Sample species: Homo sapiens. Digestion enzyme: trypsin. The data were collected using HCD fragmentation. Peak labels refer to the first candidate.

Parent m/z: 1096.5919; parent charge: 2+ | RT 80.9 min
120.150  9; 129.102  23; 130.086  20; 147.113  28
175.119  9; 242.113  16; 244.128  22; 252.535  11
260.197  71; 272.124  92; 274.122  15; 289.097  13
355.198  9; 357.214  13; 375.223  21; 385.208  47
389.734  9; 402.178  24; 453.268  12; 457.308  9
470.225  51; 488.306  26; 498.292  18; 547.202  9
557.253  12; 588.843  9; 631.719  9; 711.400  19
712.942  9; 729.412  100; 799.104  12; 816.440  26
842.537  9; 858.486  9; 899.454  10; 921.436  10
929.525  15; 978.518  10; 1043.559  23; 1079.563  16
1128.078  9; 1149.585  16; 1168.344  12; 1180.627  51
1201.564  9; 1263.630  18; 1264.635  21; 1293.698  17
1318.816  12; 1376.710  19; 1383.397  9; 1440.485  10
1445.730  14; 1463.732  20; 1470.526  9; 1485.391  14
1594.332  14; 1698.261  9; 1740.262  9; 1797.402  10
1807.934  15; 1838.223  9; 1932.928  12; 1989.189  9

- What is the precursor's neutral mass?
  By the relation M = (m/z − 1.00728) × 2, M is 2191.169 Da.

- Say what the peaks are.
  {"129.102": "y1-H2O", "130.086": "y1-NH3", "147.113": "y1", "242.113": "int. SPG", "244.128": "a3", "260.197": "y2", "272.124": "b3", "274.122": "int. LC(cam)", "289.097": "int. C(cam)Q", "355.198": "int. LSPG", "357.214": "y3-H2O", "375.223": "y3", "385.208": "b4", "402.178": "int. LC(cam)Q", "470.225": "int. PGSID", "488.306": "y4", "498.292": "b5", "711.400": "y7-H2O", "729.412": "y7", "816.440": "y8", "899.454": "b8", "929.525": "y9", "1043.559": "y10", "1180.627": "y11", "1263.630": "b11", "1264.635": "b11 13C", "1293.698": "y12", "1376.710": "b12", "1445.730": "b13-H2O"}

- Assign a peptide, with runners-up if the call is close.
  * DGVLLC(cam)QLLHNLSPGSIDLK	0.99

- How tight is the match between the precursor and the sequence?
  Error +1.0 ppm vs. calculated m/z 1096.5908.

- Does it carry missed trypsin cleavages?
  None.

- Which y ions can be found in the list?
  y1, y2, y3, y4, y7, y8, y9, y10, y11 and y12.